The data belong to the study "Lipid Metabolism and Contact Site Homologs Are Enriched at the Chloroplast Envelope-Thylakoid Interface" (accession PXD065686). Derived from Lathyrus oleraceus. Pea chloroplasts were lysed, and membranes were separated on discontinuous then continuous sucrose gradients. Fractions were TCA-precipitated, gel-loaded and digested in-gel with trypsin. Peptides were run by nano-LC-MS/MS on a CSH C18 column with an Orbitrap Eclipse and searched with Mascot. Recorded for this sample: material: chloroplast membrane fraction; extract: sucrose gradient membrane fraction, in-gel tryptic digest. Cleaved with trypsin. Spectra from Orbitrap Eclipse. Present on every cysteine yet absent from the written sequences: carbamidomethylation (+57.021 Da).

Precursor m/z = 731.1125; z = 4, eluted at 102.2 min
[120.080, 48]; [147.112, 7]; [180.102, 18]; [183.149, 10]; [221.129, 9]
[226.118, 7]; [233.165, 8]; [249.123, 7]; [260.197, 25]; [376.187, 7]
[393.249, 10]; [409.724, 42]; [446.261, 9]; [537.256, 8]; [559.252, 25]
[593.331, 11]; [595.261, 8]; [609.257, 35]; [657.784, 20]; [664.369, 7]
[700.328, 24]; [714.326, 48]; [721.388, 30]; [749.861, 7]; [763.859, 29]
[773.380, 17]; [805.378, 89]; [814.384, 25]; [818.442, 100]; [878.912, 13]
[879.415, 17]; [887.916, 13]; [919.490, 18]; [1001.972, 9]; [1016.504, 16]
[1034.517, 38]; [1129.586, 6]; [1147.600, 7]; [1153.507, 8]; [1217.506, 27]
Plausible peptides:
1. LM[Oxidation]EYADHHGFPIVTFIDTPGAFADLK | high
Chemical formula: C136H197N31O39S; Calculated monoisotopic mass: 2920.4106 Da; Error: +3.5 ppm; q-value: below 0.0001
Explained peaks: 120.080 [immonium F]; 147.112 [y1]; 221.129 [int. TF-CO]; 226.118 [int. PGA]; 249.123 [int. TF]; 260.197 [y2]; 376.187 [int. FID]; 409.724 [y8²⁺]; 446.261 [y4]; 559.252 [int. PGAFAD]; 593.331 [y5]; 609.257 [b10²⁺]; 657.784 [b11²⁺]; 664.369 [y6]; 714.326 [b12²⁺]; 721.388 [y7]; 763.859 [b13²⁺]; 805.378 [b14-H2O²⁺]; 814.384 [b14²⁺]; 818.442 [y8]; 878.912 [b15-H2O²⁺]; 879.415 [b15-H2O²⁺ M+1]; 887.916 [b15²⁺]; 919.490 [y9]; 1001.972 [b17²⁺]; 1016.504 [y10-H2O]; 1034.517 [y10]; 1129.586 [y11-H2O]; 1147.600 [y11]; 1153.507 [b10-CH4SO]; 1217.506 [b10]